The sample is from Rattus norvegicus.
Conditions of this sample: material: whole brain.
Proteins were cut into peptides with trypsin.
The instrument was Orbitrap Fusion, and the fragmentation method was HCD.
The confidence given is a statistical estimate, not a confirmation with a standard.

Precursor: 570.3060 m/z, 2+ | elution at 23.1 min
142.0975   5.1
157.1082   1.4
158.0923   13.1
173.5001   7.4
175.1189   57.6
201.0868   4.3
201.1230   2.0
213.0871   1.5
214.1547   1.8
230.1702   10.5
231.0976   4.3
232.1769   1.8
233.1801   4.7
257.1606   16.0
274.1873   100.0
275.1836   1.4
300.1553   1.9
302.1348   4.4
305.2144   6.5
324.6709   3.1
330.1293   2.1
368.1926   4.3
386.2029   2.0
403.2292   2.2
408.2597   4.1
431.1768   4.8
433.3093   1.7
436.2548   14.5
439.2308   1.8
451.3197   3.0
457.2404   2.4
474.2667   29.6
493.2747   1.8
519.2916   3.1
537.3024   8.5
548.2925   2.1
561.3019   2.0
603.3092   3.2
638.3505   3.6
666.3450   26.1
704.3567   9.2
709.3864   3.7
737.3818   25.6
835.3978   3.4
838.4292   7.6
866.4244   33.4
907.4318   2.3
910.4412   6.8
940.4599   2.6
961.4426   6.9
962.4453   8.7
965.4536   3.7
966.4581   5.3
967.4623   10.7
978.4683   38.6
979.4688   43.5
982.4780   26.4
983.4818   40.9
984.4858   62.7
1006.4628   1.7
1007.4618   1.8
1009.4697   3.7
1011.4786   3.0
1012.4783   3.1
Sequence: (tmtpro)-MTEAEVR, probability 99%
Formula: C41[13C]7H83N11[15N]2O16S
Calculated monoisotopic mass: 1138.5977 Da
Error: -0.2 ppm
Explained intensity: 55%
Bonds covered: 6 of 6
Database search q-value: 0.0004
Order not fixed by the main ion series: none
Marked peaks:
142.0975   5.1 unassigned
157.1082   1.4 y1-H2O
158.0923   13.1 y1-NH3
173.5001   7.4 unassigned
175.1189   57.6 y1
201.0868   4.3 int(EA)
201.1230   2.0 unassigned
213.0871   1.5 int(TE-H2O)
214.1547   1.8 unassigned
230.1702   10.5 unassigned
231.0976   4.3 int(TE)
232.1769   1.8 unassigned
233.1801   4.7 unassigned
257.1606   16.0 y2-NH3
274.1873   100.0 y2
275.1836   1.4 unassigned
300.1553   1.9 int(AEV)
302.1348   4.4 int(TEA)
305.2144   6.5 whole tag
324.6709   3.1 unassigned
330.1293   2.1 int(EAE)
368.1926   4.3 unassigned
386.2029   2.0 y3-NH3
403.2292   2.2 y3
408.2597   4.1 a1
431.1768   4.8 int(TEAE)
433.3093   1.7 unassigned
436.2548   14.5 b1
439.2308   1.8 unassigned
451.3197   3.0 unassigned
457.2404   2.4 y4-NH3
474.2667   29.6 y4
493.2747   1.8 unassigned
519.2916   3.1 b2-H2O
537.3024   8.5 b2
548.2925   2.1 unassigned
561.3019   2.0 precursor-H2O^2
603.3092   3.2 y5
638.3505   3.6 a3
666.3450   26.1 b3
704.3567   9.2 y6
709.3864   3.7 a4
737.3818   25.6 b4
835.3978   3.4 unassigned
838.4292   7.6 a5
866.4244   33.4 b5
907.4318   2.3 unassigned
910.4412   6.8 unassigned
940.4599   2.6 unassigned
961.4426   6.9 unassigned
962.4453   8.7 unassigned
965.4536   3.7 unassigned
966.4581   5.3 unassigned
967.4623   10.7 unassigned
978.4683   38.6 unassigned
979.4688   43.5 unassigned
982.4780   26.4 unassigned
983.4818   40.9 unassigned
984.4858   62.7 unassigned
1006.4628   1.7 unassigned
1007.4618   1.8 unassigned
1009.4697   3.7 unassigned
1011.4786   3.0 unassigned
1012.4783   3.1 unassigned